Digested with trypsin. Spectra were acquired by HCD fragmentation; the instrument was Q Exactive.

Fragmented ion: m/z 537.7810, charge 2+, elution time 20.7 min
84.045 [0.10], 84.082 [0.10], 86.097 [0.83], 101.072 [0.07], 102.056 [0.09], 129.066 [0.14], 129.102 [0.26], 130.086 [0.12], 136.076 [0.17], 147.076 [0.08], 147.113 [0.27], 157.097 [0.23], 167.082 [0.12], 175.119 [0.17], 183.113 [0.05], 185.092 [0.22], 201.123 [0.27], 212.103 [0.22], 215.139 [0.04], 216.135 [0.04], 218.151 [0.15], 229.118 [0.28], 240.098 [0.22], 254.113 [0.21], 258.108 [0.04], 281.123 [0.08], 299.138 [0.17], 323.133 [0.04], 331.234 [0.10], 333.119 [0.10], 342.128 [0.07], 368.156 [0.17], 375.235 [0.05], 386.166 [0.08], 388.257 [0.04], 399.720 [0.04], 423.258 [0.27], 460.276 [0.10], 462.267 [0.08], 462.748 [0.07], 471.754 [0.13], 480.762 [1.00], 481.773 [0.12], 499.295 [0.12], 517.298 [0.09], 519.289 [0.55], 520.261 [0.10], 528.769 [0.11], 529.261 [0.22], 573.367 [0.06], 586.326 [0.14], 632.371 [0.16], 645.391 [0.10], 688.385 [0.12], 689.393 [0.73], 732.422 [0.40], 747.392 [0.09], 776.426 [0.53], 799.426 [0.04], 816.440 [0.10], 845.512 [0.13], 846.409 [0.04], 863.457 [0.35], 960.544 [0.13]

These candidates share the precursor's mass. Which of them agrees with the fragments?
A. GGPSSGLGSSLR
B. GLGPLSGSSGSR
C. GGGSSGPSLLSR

A.

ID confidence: 99%
Fragment assignments:
m/z 480.762: y10(2+)
m/z 86.097: immonium L/I
m/z 689.393: y7
m/z 519.289: y5
m/z 776.426: y8
m/z 863.457: y9
m/z 201.123: internal SL
m/z 157.097: internal PS-28
m/z 212.103: b3
m/z 185.092: internal PS
m/z 299.138: b4
m/z 368.156: b5-18
m/z 175.119: y1
m/z 632.371: y6
m/z 471.754: y10-18(2+)
m/z 167.082: internal PS-18
m/z 462.267: y4
m/z 281.123: b4-18
m/z 386.166: b5
m/z 375.235: y3
m/z 183.113: internal SL-18